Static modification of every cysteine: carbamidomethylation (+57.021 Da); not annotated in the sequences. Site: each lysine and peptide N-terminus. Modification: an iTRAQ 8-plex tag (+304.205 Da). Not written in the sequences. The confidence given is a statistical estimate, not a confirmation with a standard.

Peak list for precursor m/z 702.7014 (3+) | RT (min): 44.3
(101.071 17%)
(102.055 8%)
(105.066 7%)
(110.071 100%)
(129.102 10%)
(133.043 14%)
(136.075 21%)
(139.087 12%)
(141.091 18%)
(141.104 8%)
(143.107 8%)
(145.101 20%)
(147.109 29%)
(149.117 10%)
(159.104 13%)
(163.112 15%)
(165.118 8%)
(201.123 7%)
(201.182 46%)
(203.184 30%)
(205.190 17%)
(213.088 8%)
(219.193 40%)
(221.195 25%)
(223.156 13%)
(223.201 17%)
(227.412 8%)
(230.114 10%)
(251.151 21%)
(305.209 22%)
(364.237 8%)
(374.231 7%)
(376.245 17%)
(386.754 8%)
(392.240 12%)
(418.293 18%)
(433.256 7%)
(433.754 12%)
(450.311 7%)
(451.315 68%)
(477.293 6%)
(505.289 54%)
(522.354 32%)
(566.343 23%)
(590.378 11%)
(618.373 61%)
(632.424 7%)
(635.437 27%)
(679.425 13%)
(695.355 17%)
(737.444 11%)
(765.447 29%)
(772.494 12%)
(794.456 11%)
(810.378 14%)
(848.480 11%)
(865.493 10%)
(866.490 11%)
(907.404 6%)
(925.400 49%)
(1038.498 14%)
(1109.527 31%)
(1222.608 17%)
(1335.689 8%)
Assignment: AELFTQSCADLDK
Assignment confidence: confident, 99%
Runners-up: none found
Modified residues: only the fixed ones
Elemental formula: C77[13C]14H148N22[15N]2O30S
Calculated mass: 2105.0924 Da
Precursor mass error: -4.8 ppm
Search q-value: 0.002
Protein's organism: Capra hircus
Fragment ions: 101.071: Q immonium; 102.055: E immonium; 133.043: C(cam) immonium; 305.209: intact tag; 376.245: b1+; 433.256: y5++; 451.315: y1+; 477.293: a2+; 505.289: b2+; 566.343: y2+; 590.378: a3+; 618.373: b3+; 679.425: y3+; 737.444: a4+; 765.447: b4+; 794.456: y4+; 848.480: b5-H2O+; 865.493: y5+; 866.490: b5+; 1222.608: y8-H2O+

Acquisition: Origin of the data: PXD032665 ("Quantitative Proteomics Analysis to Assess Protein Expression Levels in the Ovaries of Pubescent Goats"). Origin (species): Capra hircus. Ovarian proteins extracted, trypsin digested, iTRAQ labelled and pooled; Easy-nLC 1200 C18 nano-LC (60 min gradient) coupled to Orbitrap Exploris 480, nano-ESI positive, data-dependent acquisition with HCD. Sample details: strain: Anhui white goat; material: ovary; itraq mix: prepubertal and pubertal ovaries. Digestion of the proteins employed trypsin.